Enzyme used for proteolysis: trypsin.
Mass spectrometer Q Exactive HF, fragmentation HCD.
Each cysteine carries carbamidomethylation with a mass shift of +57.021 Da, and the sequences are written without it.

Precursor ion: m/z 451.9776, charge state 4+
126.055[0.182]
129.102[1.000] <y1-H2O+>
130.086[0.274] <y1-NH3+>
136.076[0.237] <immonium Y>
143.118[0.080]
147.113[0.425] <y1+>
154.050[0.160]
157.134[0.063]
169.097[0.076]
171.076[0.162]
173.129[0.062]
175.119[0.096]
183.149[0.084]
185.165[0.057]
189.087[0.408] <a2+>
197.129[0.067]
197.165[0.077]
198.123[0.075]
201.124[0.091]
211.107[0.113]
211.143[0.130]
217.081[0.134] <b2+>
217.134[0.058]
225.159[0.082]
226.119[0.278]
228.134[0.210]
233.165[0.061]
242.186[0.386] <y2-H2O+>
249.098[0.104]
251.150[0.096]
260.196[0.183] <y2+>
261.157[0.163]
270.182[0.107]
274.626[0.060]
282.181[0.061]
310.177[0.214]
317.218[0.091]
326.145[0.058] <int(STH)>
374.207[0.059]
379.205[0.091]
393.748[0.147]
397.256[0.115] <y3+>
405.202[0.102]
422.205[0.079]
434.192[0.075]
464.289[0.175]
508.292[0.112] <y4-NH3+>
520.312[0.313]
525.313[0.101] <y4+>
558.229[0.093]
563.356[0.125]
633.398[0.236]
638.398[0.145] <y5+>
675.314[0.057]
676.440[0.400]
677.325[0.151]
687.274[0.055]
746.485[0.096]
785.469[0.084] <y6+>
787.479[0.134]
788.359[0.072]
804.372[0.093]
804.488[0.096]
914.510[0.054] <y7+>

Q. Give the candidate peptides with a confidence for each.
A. SESTHSYVEFLQHLK
Posterior probability: 99%
Other possibilities: none in contention

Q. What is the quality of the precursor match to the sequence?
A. Error in ppm: +1.2 (calculated m/z 451.9771).

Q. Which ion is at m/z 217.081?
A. The ion at m/z 217.081 is b2+, corresponding to the first 2 residues (SE), charge 1+.

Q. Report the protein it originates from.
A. Yeast SEC homolog (sec-24.2, Q23368, Caenorhabditis elegans), residues 964 to 978.